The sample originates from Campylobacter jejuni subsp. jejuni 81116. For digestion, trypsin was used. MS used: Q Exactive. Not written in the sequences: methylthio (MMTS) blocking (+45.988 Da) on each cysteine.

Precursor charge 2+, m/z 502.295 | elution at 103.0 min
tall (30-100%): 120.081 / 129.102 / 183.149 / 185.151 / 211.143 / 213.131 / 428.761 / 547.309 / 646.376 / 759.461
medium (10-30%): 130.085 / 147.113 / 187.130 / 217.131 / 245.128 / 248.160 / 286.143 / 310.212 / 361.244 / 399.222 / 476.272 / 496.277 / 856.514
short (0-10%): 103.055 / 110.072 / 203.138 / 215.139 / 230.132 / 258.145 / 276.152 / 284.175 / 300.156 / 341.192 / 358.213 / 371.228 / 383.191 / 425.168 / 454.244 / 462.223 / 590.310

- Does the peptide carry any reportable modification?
  No, none.

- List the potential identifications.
  FPLVADLTK, very high

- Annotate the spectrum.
  147.11  y1
248.16  y2
361.24  y3
476.27  y4
547.31  y5
646.38  y6
759.46  y7
856.51  y8
428.76  y8²⁺
245.13  b2
358.21  b3
129.10  y1-H2O
130.09  y1-NH3
371.23  y7-H2O²⁺
217.13  a2
183.15  int PL-CO
211.14  int PL
215.14  int LT
300.16  int ADL
310.21  int PLV
399.22  int LVAD
496.28  int PLVAD
120.08  imm. F

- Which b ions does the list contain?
  b2 and b3.

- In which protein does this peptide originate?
  26 kDa antigen (CHQ01_06000, A0A5T2BMU8), residues 99 to 107; the same sequence is also encoded elsewhere (other genes: 7).